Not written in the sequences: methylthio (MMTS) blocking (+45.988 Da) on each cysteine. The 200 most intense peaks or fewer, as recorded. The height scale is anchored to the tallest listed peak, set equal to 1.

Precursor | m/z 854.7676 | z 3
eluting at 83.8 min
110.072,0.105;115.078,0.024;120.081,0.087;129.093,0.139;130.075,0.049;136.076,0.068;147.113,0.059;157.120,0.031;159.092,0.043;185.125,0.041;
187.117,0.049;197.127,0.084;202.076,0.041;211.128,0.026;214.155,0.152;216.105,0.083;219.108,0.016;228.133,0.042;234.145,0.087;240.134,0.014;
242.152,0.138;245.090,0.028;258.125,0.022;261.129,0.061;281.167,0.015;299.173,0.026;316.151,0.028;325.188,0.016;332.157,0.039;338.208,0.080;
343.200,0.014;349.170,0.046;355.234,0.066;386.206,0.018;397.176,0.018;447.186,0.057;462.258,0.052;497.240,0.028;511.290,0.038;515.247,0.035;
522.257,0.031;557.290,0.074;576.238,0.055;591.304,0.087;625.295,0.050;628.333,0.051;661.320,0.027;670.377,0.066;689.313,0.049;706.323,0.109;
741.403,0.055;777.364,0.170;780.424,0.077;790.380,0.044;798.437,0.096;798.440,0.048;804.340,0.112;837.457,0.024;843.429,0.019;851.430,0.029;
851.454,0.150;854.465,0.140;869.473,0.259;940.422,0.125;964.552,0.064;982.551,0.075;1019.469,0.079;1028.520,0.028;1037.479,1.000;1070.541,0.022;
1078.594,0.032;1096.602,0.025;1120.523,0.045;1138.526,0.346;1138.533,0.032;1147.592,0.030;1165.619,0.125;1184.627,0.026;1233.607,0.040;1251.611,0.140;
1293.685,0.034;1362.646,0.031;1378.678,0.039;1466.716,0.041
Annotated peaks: 147.113 is y1 +K, 234.145 is y2 +S, 349.170 is y3 +N[Deamidated], 462.258 is y4 +L, 591.304 is y5 +E, 706.323 is y6 +D, 777.364 is y7 +A, 940.422 is y8 +Y, 1037.479 is y9 +P, 1138.526 is y10 +T, 1251.611 is y11 +L, 1466.716 is y13 +SQ, 242.152 is b2 +QL, 355.234 is b3 +L, 557.290 is b5 +SD, 670.377 is b6 +L, 798.437 is b7 +Q, 869.473 is b8 +A, 982.551 is b9 +L, 1096.602 is b10 +N, 1019.469 is y9-H2O, 1120.523 is y10-H2O, 1233.607 is y11-H2O, 1362.646 is y12-NH3, 338.208 is b3-NH3, 780.424 is b7-H2O, 851.454 is b8-H2O, 964.552 is b9-H2O, 1078.594 is b10-H2O, 1165.619 is b11-H2O, 1293.685 is b12-H2O, 214.155 is a2, 228.133 is int(LN), 299.173 is int(ALN), 316.151 is int(LSD), 325.188 is int(QLT-H2O), 343.200 is int(QLT), 386.206 is int(ALNS), 447.186 is int(PYAD), 689.313 is int(PYADEL), 136.076 is Imm-Y
Match: QLLSDLQALNSQLTPYADELN[Deamidated]SK (0.99)
Mods: deamidation on N21; Calculated monoisotopic mass: 2561.2861 Da; Intensity explained: 68%; Backbone bonds with an ion: 19 of 22; Source protein: Apolipoprotein A-IV (apoeb, A0AAD8CTK5); Order not shown by the fragments: Q1-L2, S4-D5, S11-Q12

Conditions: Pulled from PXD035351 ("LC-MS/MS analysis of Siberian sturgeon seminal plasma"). This sample is of Acipenser baerii origin. Sample details: material: seminal plasma; treatment: LH-RH injection. Digested with trypsin. Acquisition was done on Orbitrap Exploris 480.